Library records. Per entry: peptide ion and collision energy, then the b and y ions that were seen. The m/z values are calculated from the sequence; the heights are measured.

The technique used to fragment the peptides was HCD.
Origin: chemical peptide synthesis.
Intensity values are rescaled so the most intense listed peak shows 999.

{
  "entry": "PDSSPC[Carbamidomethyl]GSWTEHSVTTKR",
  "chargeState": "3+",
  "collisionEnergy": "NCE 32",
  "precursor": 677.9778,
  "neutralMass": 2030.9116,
  "peaks": {"175.119": [189, "y1"], "213.087": [317, "b2"], "300.119": [136, "b3"], "303.214": [21, "y2"], "387.151": [85, "b4"], "404.262": [35, "y3"], "414.738": [59, "y7++"], "505.309": [70, "y4"], "529.783": [47, "y9++"], "604.378": [71, "y5"], "622.823": [28, "y10++"], "671.262": [26, "b12++"], "691.410": [242, "y6"], "694.849": [125, "y12++"], "774.865": [133, "y13++"], "823.391": [999, "y14++"], "828.469": [171, "y7"], "866.907": [165, "y15++"], "910.423": [249, "y16++"], "957.511": [100, "y8"], "967.937": [237, "y17++"], "1058.559": [122, "y9"], "1244.638": [65, "y10"], "1331.670": [30, "y11"], "1388.692": [66, "y12"], "1548.722": [18, "y13"]}
}

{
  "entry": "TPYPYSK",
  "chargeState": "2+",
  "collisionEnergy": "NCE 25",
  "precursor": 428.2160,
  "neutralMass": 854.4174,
  "peaks": {"147.113": [64, "y1"], "199.108": [172, "b2"], "234.145": [41, "y2"], "247.634": [16, "y4++"], "329.166": [122, "y5++"], "362.171": [74, "b3"], "377.692": [999, "y6++"], "397.208": [44, "y3"], "494.261": [477, "y4"], "622.287": [13, "b5"], "657.324": [339, "y5"], "709.319": [15, "b6"], "754.377": [157, "y6"]}
}

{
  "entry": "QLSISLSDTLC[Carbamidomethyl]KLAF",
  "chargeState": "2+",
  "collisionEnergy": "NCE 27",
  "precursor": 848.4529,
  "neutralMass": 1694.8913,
  "peaks": {"166.086": [245, "y1"], "237.123": [267, "y2"], "242.150": [999, "b2"], "329.182": [470, "b3"], "350.207": [77, "y3"], "442.266": [180, "b4"], "478.302": [371, "y4"], "529.298": [146, "b5"], "638.333": [355, "y5"], "642.382": [97, "b6"], "673.853": [149, "b12++"], "684.366": [19, "y12++"], "729.414": [28, "b7"], "730.395": [377, "b13++"], "751.417": [144, "y6"], "765.913": [324, "b14++"], "844.441": [88, "b8"], "852.465": [207, "y7"], "945.489": [96, "b9"], "967.492": [248, "y8"], "1054.524": [697, "y9"], "1058.573": [92, "b10"], "1167.608": [313, "y10"], "1218.604": [372, "b11"], "1254.640": [835, "y11"], "1346.698": [92, "b12"], "1367.724": [212, "y12"], "1454.756": [601, "y13"], "1459.782": [62, "b13"]}
}

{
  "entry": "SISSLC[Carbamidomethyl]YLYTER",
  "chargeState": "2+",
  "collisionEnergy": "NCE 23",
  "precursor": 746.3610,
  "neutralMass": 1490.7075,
  "peaks": {"175.119": [57, "y1"], "201.123": [433, "b2"], "288.155": [194, "b3"], "304.162": [80, "y2"], "375.187": [67, "b4"], "405.209": [306, "y3"], "488.271": [106, "b5"], "502.729": [50, "y7++"], "559.271": [119, "y8++"], "568.273": [508, "y4"], "602.787": [45, "y9++"], "646.303": [469, "y10++"], "648.302": [48, "b6"], "681.357": [271, "y5"], "702.845": [26, "y11++"], "811.365": [40, "b7"], "844.420": [439, "y6"], "924.450": [44, "b8"], "1004.451": [999, "y7"], "1087.513": [28, "b9"], "1117.535": [213, "y8"], "1204.567": [253, "y9"], "1291.599": [731, "y10"]}
}

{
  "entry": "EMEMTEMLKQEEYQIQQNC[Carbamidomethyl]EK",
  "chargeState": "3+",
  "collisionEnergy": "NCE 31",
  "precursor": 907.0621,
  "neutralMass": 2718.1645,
  "peaks": {"147.113": [178, "y1"], "261.090": [653, "b2"], "276.155": [125, "y2"], "390.133": [467, "b3"], "436.186": [447, "y3"], "521.173": [41, "b4"], "550.229": [704, "y4"], "605.780": [39, "y9++"], "622.221": [93, "b5"], "678.288": [645, "y5"], "751.264": [75, "b6"], "806.346": [762, "y6"], "862.899": [158, "y13++"], "919.430": [999, "y7"], "919.441": [999, "y14++"], "984.961": [74, "y15++"], "995.388": [49, "b8"], "1047.489": [319, "y8"], "1049.483": [68, "y16++"], "1100.006": [95, "y17++"], "1165.527": [42, "y18++"], "1210.552": [271, "y9"], "1230.048": [46, "y19++"], "1251.542": [43, "b10"], "1339.595": [100, "y10"], "1468.637": [109, "y11"], "1509.627": [79, "b12"], "1596.696": [80, "y12"], "1724.791": [63, "y13"]}
}

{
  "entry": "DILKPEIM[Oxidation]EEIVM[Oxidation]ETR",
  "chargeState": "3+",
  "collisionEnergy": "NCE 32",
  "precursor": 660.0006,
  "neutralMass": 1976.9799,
  "peaks": {"175.119": [127, "y1"], "229.118": [659, "b2"], "276.167": [365, "y2"], "326.160": [150, "y5++"], "342.202": [173, "b3"], "382.702": [35, "y6++"], "405.209": [212, "y3"], "470.297": [45, "b4"], "478.760": [93, "b8++"], "543.281": [53, "b9++"], "552.245": [583, "y4"], "585.263": [33, "y9++"], "607.802": [23, "b10++"], "641.805": [33, "y10++"], "651.313": [999, "y5"], "696.393": [247, "b6"], "754.852": [454, "y12++"], "764.397": [645, "y6"], "787.396": [132, "b13++"], "809.477": [402, "b7"], "818.900": [121, "y13++"], "875.442": [232, "y14++"], "893.440": [265, "y7"], "956.512": [119, "b8"], "1022.482": [285, "y8"], "1085.555": [101, "b9"], "1169.518": [54, "y9"], "1214.597": [153, "b10"], "1282.602": [32, "y10"], "1327.681": [29, "b11"], "1508.697": [57, "y12"]}
}

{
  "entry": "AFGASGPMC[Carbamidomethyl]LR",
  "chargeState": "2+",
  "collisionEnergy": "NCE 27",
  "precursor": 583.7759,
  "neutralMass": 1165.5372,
  "peaks": {"175.119": [53, "y1"], "219.113": [297, "b2"], "276.134": [569, "b3"], "288.203": [37, "y2"], "338.667": [78, "y5++"], "347.171": [134, "b4"], "367.178": [47, "y6++"], "410.694": [117, "y7++"], "434.203": [51, "b5"], "446.212": [40, "y8++"], "448.234": [64, "y3"], "474.723": [54, "y9++"], "548.257": [105, "y10++"], "579.274": [20, "y4"], "676.327": [402, "y5"], "733.348": [553, "y6"], "820.380": [981, "y7"], "879.349": [3, "b9"], "891.418": [165, "y8"], "948.439": [999, "y9"], "1095.507": [6, "y10"]}
}

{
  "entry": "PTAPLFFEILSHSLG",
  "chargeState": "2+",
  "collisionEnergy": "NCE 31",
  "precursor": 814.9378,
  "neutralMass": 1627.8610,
  "peaks": {"199.108": [559, "b2"], "270.145": [840, "b3"], "367.198": [134, "b4"], "413.214": [239, "y4"], "500.246": [236, "y5"], "613.330": [442, "y6"], "726.414": [152, "y7"], "855.457": [418, "y8"], "1002.525": [573, "y9"], "1149.594": [216, "y10"], "1359.731": [999, "y12"]}
}

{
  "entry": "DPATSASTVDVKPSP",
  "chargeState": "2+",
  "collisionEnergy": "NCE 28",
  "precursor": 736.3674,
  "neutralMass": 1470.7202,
  "peaks": {"116.071": [228, "y1"], "203.103": [88, "y2"], "213.087": [437, "b2"], "284.124": [889, "b3"], "300.155": [999, "y3"], "385.172": [901, "b4"], "428.250": [832, "y4"], "472.204": [177, "b5"], "527.319": [359, "y5"], "543.241": [442, "b6"], "594.809": [22, "y12++"], "630.273": [203, "b7"], "635.320": [28, "b13++"], "642.346": [396, "y6"], "678.836": [212, "b14++"], "678.854": [212, "y14++"], "731.321": [76, "b8"], "741.414": [229, "y7"], "830.389": [113, "b9"], "842.462": [261, "y8"], "929.494": [599, "y9"], "945.416": [166, "b10"], "1000.531": [357, "y10"], "1044.484": [224, "b11"], "1087.563": [635, "y11"], "1172.579": [50, "b12"], "1188.611": [373, "y12"], "1259.648": [107, "y13"], "1269.632": [7, "b13"], "1356.664": [50, "b14"]}
}

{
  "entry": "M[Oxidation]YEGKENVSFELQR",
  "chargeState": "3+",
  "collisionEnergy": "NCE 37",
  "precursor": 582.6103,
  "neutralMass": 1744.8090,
  "peaks": {"175.119": [248, "y1"], "303.178": [90, "y2"], "311.106": [102, "b2"], "416.262": [330, "y3"], "434.679": [18, "b7++"], "440.149": [70, "b3"], "497.170": [23, "b4"], "545.304": [399, "y4"], "561.283": [32, "y9++"], "625.330": [21, "y10++"], "653.841": [20, "y11++"], "692.373": [555, "y5"], "718.362": [23, "y12++"], "754.308": [36, "b6"], "779.405": [999, "y6"], "786.356": [11, "b13++"], "868.351": [60, "b7"], "878.473": [114, "y7"], "992.516": [154, "y8"], "1121.559": [128, "y9"]}
}

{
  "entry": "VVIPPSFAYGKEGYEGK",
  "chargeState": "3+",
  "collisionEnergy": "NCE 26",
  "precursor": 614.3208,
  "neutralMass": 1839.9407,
  "peaks": {"147.113": [6, "y1"], "199.144": [310, "b2"], "204.134": [24, "y2"], "312.228": [46, "b3"], "553.262": [10, "y5"], "668.314": [11, "y12++"], "716.841": [149, "y13++"], "765.367": [999, "y14++"], "821.909": [234, "y15++"], "867.421": [13, "y8"], "871.443": [6, "y16++"], "1030.484": [12, "y9"], "1432.674": [26, "y13"]}
}